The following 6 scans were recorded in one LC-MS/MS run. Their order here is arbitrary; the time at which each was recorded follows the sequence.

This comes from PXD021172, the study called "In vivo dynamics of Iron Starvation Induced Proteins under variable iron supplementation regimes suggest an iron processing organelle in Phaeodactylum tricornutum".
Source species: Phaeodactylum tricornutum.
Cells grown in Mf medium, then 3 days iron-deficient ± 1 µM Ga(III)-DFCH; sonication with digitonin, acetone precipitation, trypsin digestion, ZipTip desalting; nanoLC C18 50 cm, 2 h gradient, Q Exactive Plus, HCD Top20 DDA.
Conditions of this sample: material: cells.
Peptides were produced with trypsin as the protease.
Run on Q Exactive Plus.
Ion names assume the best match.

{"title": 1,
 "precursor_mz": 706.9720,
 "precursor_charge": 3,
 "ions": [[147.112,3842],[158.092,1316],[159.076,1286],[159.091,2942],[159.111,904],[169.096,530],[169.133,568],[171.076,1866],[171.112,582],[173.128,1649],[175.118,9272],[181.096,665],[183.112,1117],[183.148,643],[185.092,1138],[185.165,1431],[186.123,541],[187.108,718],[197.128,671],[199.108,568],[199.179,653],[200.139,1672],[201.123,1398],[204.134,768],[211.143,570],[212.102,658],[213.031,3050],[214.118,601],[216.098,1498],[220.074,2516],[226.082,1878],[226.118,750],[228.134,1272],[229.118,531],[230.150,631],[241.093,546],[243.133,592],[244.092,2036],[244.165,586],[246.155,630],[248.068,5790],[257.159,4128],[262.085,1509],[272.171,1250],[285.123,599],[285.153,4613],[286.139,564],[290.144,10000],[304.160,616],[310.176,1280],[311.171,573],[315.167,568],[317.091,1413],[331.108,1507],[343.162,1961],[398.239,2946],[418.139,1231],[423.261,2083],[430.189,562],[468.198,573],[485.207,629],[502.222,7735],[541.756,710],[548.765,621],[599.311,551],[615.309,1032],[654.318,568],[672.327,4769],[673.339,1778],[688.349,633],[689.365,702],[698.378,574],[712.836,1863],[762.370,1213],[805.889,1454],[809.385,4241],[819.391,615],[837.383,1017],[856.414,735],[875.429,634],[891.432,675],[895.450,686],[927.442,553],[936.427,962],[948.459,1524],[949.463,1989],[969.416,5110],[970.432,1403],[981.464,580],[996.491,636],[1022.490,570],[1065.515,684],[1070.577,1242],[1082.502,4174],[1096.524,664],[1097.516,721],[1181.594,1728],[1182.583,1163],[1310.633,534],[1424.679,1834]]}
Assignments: y1 175.118 | y2 290.144 | y4 502.222 | y5 615.309 | y6 672.327 | y7 809.385 | y8 969.416 | y8²⁺ 485.207 | y9 1082.502 | y9²⁺ 541.756 | y10 1181.594 | y11 1310.633 | y12 1424.679 | y12²⁺ 712.836 | y13²⁺ 762.370 | y14²⁺ 805.889 | y15²⁺ 856.414 | y16²⁺ 936.427 | b2 248.068 | y1-NH3 158.092 | y6-H2O 654.318 | a2 220.074 | int. SV-CO 159.111 | int. SV-H2O 169.096 | int. GI 171.112 | int. IP-CO 183.148 | int. VN-CO 186.123 | int. SV 187.108 | int. EV-CO 201.123 | int. IP 211.143 | int. VN 214.118 | int. NE-CO 216.098 | int. NE-H2O 226.082 | int. EV 229.118 | int. NE 244.092 | int. C[+57.0215]T 262.085 | int. VNE 343.162
Top hit: SC[+57.0215]C[+57.0215]TSVNEVIC[+57.0215]HGIPDDR - 99%
tR = 39.4 min

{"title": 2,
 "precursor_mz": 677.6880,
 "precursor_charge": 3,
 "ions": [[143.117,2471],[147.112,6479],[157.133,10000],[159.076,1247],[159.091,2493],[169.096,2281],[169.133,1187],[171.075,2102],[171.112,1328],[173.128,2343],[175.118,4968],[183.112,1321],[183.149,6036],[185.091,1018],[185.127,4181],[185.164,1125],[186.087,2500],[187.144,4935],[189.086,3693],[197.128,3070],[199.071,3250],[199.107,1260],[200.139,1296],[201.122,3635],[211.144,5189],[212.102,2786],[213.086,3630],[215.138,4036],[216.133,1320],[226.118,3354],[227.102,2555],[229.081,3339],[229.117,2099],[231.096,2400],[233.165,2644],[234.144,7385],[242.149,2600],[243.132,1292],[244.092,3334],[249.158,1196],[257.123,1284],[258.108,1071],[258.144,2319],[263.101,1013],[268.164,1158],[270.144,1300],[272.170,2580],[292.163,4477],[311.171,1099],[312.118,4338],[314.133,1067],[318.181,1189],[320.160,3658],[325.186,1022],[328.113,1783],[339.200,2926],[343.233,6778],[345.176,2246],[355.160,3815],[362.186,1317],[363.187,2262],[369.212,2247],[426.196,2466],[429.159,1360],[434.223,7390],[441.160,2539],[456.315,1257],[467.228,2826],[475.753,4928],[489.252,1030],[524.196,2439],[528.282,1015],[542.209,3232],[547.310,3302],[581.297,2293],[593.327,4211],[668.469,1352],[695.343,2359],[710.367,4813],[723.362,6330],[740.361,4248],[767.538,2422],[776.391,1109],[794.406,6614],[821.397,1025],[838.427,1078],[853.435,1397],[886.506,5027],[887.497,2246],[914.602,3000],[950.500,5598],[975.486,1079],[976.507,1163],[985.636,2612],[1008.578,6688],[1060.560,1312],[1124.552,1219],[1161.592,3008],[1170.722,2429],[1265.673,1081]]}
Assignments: y1 147.112 | y5 593.327 | y6 740.361 | y7 853.435 | y8 950.500 | y8²⁺ 475.753 | y10 1124.552 | b2 197.128 | b3 268.164 | b4 369.212 | b7 723.362 | b8 794.406 | y2-H2O 258.144 | y10-CH4SO 1060.560 | y13-H2O²⁺ 710.367 | b8-H2O 776.391 | b10-H2O 976.507 | b12-NH3 1161.592 | a2 169.133 | int. PAT 270.144 | int. GLF 318.181 | int. PQE 355.160 | int. PQEA 426.196 | int. PLM[+15.9949]GL 528.282
Top hit: VPATPQEALSSPLM[+15.9949]GLFEK - 99%
Probable second peptide in the scan: AIGQAFVVLLPVK, charge 2, m/z 677.93; its peaks: b2 185.127 | b3 242.149 | y3 343.233 | y4 456.315 | y6 668.469 | y7 767.538 | y8 914.602 | y9 985.636 | y11 1170.722
tR = 69.8 min

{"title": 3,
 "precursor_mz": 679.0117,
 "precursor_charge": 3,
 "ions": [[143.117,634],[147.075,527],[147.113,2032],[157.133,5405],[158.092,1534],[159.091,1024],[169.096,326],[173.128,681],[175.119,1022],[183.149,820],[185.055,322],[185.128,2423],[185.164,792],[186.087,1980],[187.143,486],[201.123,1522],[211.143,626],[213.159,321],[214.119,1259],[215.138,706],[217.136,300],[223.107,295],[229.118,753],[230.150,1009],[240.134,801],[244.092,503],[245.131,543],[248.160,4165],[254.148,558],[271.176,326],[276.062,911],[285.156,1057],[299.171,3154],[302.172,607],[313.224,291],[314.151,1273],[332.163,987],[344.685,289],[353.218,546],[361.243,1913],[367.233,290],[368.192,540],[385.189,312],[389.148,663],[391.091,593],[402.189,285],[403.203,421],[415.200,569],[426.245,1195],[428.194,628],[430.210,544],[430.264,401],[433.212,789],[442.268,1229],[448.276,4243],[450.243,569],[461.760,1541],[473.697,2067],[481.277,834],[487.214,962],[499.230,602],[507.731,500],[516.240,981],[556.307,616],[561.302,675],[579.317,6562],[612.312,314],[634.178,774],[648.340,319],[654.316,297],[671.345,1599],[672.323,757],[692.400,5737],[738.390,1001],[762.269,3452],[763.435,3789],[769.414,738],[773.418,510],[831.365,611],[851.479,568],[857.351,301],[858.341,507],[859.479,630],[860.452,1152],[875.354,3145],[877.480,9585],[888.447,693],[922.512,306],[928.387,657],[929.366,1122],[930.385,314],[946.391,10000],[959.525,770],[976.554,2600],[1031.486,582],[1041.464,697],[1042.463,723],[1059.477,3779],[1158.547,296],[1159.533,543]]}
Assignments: y1 147.113 | y2 248.160 | y3 361.243 | y4 448.276 | y5 579.317 | y6 692.400 | y7 763.435 | y8 877.480 | y9 976.554 | b2 185.128 | b3 313.224 | b4 442.268 | b5 556.307 | b7 831.365 | b8 946.391 | b8²⁺ 473.697 | b9 1059.477 | b10 1158.547 | y2-H2O 230.150 | y4-H2O 430.264 | y5-H2O 561.302 | y8-NH3 860.452 | y9-NH3 959.525 | b8-H2O 928.387 | b8-NH3 929.366 | b9-H2O 1041.464 | a2 157.133 | a9 1031.486 | int. NA-CO 158.092 | int. SL-CO 173.128 | int. LV-CO 185.164 | int. NA 186.087 | int. LT-CO 187.143 | int. SL 201.123 | int. LV 213.159 | int. VN 214.119 | int. LT 215.138 | int. IM-CO 217.136 | int. DL 229.118 | int. EN 244.092 | int. IM 245.131 | int. DC[+57.0215] 276.062 | int. VNA 285.156 | int. NAI 299.171 | int. SLT 302.172 | int. IMS-H2O 314.151 | int. IMS 332.163 | int. C[+57.0215]DL 389.148 | int. DC[+57.0215]D 391.091 | int. AIMS 403.203 | int. NAIM 430.210 | int. MSLT 433.212 | int. KEND 487.214 | b9-H2O M+1 1042.463
Top hit: ALKENDC[+57.0215]DLVNAIMSLTK - 99%
tR = 70.4 min

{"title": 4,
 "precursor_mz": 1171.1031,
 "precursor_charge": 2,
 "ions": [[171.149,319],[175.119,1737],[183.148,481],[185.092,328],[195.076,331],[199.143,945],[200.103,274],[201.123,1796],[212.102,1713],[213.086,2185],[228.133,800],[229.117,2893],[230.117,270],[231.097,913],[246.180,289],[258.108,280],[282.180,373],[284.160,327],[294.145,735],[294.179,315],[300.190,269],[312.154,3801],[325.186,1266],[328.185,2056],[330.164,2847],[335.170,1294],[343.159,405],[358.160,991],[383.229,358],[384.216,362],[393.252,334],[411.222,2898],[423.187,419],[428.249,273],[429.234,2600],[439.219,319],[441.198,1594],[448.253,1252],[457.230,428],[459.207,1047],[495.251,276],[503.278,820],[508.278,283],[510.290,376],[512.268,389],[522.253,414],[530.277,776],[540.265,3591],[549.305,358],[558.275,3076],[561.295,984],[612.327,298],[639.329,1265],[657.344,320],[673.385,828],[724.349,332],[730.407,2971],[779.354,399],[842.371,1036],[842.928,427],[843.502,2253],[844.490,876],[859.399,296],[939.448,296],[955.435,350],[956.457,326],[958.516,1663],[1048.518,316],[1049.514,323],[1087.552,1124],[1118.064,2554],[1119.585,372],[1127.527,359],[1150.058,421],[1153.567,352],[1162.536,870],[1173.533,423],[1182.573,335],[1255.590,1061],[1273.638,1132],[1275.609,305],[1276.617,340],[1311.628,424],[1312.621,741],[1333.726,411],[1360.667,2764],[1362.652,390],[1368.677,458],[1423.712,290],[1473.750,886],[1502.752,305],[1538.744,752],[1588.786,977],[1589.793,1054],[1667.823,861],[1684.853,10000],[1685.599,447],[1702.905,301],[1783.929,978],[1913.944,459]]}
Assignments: y2 246.180 | y4 503.278 | y6 673.385 | y7 730.407 | y9 958.516 | y10 1087.552 | y11 1273.638 | y12 1360.667 | y13 1473.750 | y15 1684.853 | y15²⁺ 842.928 | y16 1783.929 | b2 231.097 | b3 330.164 | b4 429.234 | b5 558.275 | b6 657.344 | y15-NH3 1667.823 | b2-H2O 213.086 | b3-H2O 312.154 | b4-H2O 411.222 | b5-H2O 540.265 | b6-H2O 639.329 | a5 530.277 | int. VV-CO 171.149 | int. VV 199.143 | int. TV 201.123 | int. PN 212.102 | int. NI 228.133 | int. VE 229.117 | int. EQ 258.108 | int. TVV-H2O 282.180 | int. TVV 300.190 | int. PNI 325.186 | int. VVE 328.185 | int. DIGG 343.159 | int. EDI 358.160
Top hit: ETVVEVPNISWEDIGGLEQVK - 99%
tR = 76.1 min

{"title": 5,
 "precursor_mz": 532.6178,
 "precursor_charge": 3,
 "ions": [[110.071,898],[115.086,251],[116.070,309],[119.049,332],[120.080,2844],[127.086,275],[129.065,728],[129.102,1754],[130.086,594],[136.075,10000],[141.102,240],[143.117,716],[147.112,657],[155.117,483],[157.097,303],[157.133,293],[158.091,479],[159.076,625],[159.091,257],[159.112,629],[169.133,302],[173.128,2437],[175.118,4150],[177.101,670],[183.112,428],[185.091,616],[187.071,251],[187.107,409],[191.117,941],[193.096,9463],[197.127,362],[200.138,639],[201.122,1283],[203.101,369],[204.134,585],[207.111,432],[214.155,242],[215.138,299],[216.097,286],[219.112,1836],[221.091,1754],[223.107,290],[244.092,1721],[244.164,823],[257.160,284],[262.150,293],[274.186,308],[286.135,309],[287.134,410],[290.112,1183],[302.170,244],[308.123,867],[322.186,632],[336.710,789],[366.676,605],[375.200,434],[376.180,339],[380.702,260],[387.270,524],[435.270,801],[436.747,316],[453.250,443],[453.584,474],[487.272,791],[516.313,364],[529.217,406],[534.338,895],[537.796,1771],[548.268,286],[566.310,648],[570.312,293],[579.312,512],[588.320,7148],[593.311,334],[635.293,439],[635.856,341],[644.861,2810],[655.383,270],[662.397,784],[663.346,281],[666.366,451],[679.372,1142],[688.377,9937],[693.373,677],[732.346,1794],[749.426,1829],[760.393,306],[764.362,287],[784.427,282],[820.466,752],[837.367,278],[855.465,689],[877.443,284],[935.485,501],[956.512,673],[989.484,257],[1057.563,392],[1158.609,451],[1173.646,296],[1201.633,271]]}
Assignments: y1 175.118 | y2 274.186 | y3 387.270 | y4 516.313 | y5²⁺ 336.710 | y7²⁺ 436.747 | y8²⁺ 487.272 | y9²⁺ 537.796 | y10²⁺ 588.320 | y11²⁺ 644.861 | y12²⁺ 688.377 | b2 221.091 | b3 308.123 | y1-NH3 158.091 | y2-NH3 257.160 | y5-NH3 655.383 | y6-NH3 784.427 | y7-NH3 855.465 | y8-NH3 956.512 | y9-NH3 1057.563 | y10-NH3 1158.609 | y10-H2O²⁺ 579.312 | y11-H2O²⁺ 635.856 | y12-H2O²⁺ 679.372 | b3-H2O 290.112 | a2 193.096 | int. SL-CO 173.128 | int. SL-H2O 183.112 | int. TT-H2O 185.091 | int. LT-H2O 197.127 | int. SL 201.122 | int. TT 203.101 | int. LT 215.138 | int. SLT 302.170 | immonium Y 136.075
Top hit: GYSLTTTAEREIVR - 99%
Probable second peptide in the scan: AGDASQVLFR, charge 2, m/z 532.28; its peaks: b2 129.065 | b3 244.092 | y2 322.186 | y3 435.270 | y4 534.338 | y5 662.397 | y6 749.426 | y7 820.466 | y8 935.485
tR = 37.0 min

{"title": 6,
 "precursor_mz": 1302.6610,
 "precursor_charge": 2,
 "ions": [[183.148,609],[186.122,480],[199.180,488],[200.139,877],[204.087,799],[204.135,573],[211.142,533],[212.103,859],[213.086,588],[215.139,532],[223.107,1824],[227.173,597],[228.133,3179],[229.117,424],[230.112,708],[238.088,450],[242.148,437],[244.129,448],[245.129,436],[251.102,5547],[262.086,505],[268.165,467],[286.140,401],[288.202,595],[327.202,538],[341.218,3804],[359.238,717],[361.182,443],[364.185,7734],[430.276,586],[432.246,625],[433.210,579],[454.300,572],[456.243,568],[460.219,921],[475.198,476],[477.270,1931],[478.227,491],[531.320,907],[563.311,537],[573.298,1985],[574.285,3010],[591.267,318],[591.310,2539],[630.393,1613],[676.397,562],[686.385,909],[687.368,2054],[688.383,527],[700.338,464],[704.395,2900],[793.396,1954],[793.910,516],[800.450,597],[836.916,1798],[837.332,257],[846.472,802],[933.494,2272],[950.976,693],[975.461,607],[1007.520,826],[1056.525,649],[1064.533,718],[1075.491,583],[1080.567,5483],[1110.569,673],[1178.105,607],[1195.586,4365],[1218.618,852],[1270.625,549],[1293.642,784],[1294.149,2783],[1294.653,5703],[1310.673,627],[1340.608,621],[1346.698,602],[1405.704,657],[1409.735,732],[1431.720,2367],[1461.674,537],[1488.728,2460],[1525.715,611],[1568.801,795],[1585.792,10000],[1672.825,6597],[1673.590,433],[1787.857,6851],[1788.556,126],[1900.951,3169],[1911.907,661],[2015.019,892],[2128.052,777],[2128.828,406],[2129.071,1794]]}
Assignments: y2 288.202 | y3 359.238 | y4 430.276 | y5 531.320 | y6 630.393 | y8 846.472 | y9 933.494 | y10 1080.567 | y11 1195.586 | y12 1294.653 | y13 1431.720 | y14 1488.728 | y15 1585.792 | y15²⁺ 793.396 | y16 1672.825 | y16²⁺ 836.916 | y17 1787.857 | y18 1900.951 | y18²⁺ 950.976 | y19²⁺ 1007.520 | y20 2128.052 | y20²⁺ 1064.533 | b2 251.102 | b3 364.185 | b4 477.270 | b5 591.310 | b6 704.395 | b12 1310.673 | b13 1409.735 | b5-H2O 573.298 | b5-NH3 574.285 | b6-H2O 686.385 | b6-NH3 687.368 | b7-NH3 800.450 | a2 223.107 | a6 676.397 | prec-H2O²⁺ 1293.642 | prec-NH3²⁺ 1294.149 | int. LI-CO 199.180 | int. IN-CO 200.139 | int. LI 227.173 | int. IN 228.133 | int. ID 229.117 | int. TAA 244.129 | int. LIN 341.218 | int. LINL 454.300 | int. NLID 456.243 | y20 M+1 2129.071
Top hit: SYLINLIDSPGHVDFSSEVTAALR - 90%
tR = 76.8 min